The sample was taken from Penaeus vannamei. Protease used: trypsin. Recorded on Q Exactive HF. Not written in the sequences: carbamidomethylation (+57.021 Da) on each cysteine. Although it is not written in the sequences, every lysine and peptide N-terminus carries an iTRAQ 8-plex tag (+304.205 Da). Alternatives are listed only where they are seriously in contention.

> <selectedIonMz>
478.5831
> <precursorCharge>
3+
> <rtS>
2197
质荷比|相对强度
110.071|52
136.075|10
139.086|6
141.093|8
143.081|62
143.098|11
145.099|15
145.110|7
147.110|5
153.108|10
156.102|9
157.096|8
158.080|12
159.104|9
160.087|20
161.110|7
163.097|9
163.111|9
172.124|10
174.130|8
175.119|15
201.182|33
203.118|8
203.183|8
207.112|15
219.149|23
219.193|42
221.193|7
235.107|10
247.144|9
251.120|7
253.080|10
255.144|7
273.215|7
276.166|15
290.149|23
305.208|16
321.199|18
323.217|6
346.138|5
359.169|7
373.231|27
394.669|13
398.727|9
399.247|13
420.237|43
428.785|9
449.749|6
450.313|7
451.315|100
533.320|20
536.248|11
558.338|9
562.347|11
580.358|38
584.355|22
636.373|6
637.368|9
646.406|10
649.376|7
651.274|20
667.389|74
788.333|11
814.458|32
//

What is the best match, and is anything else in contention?
1. DILHDMETR: 0.99

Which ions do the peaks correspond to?
110.071 [imm(H)]; 420.237 [b(1)]; 533.320 [b(2)]; 651.274 [y(5)]; 175.119 [y(1)]; 276.166 [y(2)]; 394.669 [y(6)^2]; 788.333 [y(6)]; 536.248 [y(4)]; 646.406 [b(3)]; 449.749 [b(5)^2]

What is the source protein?
Putative myosin heavy chain, non-muscle-like (C7M84_023302, A0A3R7MQU7), residues 451 to 459.